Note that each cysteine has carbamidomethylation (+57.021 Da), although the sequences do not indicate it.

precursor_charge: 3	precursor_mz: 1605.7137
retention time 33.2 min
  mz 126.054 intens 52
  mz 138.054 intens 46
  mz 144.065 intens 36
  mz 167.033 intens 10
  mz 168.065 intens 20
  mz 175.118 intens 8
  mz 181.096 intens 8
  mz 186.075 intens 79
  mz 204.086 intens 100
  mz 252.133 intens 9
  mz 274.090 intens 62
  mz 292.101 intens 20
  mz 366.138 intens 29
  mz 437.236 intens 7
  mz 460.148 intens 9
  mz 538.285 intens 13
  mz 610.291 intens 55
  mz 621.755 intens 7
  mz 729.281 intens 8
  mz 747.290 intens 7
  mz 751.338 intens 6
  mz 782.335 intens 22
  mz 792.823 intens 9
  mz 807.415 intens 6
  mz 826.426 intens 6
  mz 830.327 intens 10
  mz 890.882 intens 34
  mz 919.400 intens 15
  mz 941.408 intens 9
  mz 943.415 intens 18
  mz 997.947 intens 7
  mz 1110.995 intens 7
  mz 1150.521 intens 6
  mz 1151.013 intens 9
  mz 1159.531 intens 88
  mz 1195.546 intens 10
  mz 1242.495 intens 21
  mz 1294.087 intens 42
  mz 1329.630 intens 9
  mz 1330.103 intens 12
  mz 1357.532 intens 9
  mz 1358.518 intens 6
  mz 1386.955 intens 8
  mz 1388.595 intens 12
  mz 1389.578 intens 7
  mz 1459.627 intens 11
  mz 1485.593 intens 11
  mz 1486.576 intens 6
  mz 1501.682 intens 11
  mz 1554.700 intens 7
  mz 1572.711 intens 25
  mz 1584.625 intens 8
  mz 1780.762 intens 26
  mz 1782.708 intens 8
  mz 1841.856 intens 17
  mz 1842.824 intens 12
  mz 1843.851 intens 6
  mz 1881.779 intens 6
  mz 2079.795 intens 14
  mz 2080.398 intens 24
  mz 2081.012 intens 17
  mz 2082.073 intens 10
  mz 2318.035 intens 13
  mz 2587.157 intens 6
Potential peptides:
1. IPSCDSSPVSTEQLAPTAPPELTPVVQDCYHGDGQSYR with O-linked sugar of composition HexNAc1Hex1NeuAc1 (+656.228 Da); the site is not settled [0.90]
Observed mass: 4814.119 Da
Ions assigned: {"y_1": 175.12, "y_5": 610.29, "y_7": 782.34, "y_8": 919.40, "y_10": 1242.50, "y_10++": 621.76, "y_11": 1357.53, "y_12": 1485.59, "y_13": 1584.63, "y_13++": 792.82, "y_15": 1780.76, "y_15++": 890.88, "y_16++": 941.41, "y_17++": 997.95, "y_19++": 1111.00, "y_20": 2318.04, "y_20++": 1159.53, "y_23": 2587.16, "y_23++": 1294.09, "y_24++": 1329.63, "b_7": 747.29, "b_9": 943.42, "b_13": 1388.60, "b_14": 1501.68, "b_15": 1572.71, "b_18": 1841.86, "y_20-H2O++": 1150.52, "y_20-NH3++": 1151.01, "y_34-NH3++": 1842.82, "b_7-H2O": 729.28, "b_15-H2O": 1554.70, "HexNAc fragment oxonium": 138.05, "HexNAc fragment oxonium": 144.07, "HexNAc-2H2O oxonium": 168.07, "HexNAc-H2O oxonium": 186.08, "HexNAc oxonium": 204.09, "NeuAc-H2O oxonium": 274.09, "NeuAc oxonium": 292.10, "HexHexNAc oxonium": 366.14, "Y0+++": 1386.96, "internal-PPEL": 437.24, "internal-PSCD": 460.15, "internal-PPELT": 538.29}

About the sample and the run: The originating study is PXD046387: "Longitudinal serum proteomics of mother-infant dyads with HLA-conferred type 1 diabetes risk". Organism of origin: Homo sapiens. The sample: material: cord blood serum; clinical group: HLA-conferred type 1 diabetes risk; time: birth. The digesting enzyme was trypsin. Spectra were recorded on Q Exactive HF using HCD fragmentation.